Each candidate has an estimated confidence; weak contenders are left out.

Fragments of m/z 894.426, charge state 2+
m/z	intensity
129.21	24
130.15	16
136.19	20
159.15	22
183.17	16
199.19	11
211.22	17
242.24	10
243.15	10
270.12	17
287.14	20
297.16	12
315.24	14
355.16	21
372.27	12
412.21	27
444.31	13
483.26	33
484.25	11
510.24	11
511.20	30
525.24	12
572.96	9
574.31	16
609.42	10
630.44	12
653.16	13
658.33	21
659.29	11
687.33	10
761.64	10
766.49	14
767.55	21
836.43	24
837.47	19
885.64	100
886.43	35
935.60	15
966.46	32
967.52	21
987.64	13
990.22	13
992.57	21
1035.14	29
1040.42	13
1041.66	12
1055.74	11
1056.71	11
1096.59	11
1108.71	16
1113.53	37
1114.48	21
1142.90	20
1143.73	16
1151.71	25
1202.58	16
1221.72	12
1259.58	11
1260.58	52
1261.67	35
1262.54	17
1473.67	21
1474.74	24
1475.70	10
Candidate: QWGGVFFAEIQSSCTK
Estimated probability: 0.99
PTMs: none | Elemental formula: C81H118N20O24S | Calculated mass: 1786.8349 Da | Matched intensity: 49% | Bonds covered: 8 of 15 | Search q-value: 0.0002 | From protein: Ubiquitin carboxyl-terminal hydrolase 19 (Usp19, Q3UJD6) | Position in protein: 99-114 | Measured neutral mass: 1786.837 Da
Assigned peaks: 129.21 y1-H2O, 159.15 W immonium, 287.14 a2, 297.16 b2-H2O, 315.24 b2, 355.16 b3-NH3, 372.27 b3, 412.21 b4-NH3, 510.24 b5-H2O, 511.20 b5-NH3, 525.24 y5, 653.16 y6, 658.33 b6-NH3, 659.29 b6-NH3 M+1, 766.49 y7, 885.64 p-H2O++, 966.46 y9, 967.52 y9 M+1, 1113.53 y10, 1114.48 y10 M+1, 1260.58 y11, 1261.67 y11 M+1, 1473.67 y14, 1474.74 y14 M+1

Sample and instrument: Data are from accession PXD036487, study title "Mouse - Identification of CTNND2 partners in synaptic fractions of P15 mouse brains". The sample was taken from Mus musculus. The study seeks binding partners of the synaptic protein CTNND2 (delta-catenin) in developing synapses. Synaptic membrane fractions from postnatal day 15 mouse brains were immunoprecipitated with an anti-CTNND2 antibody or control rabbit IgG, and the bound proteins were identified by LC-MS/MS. The sample: strain: Swiss; material: brain synaptic membrane fraction; time: postnatal day 15. Proteins were cut into peptides with trypsin. Fragmentation: HCD; instrument: Orbitrap Fusion. Low-resolution MS/MS; allow 0.5 m/z on fragment masses.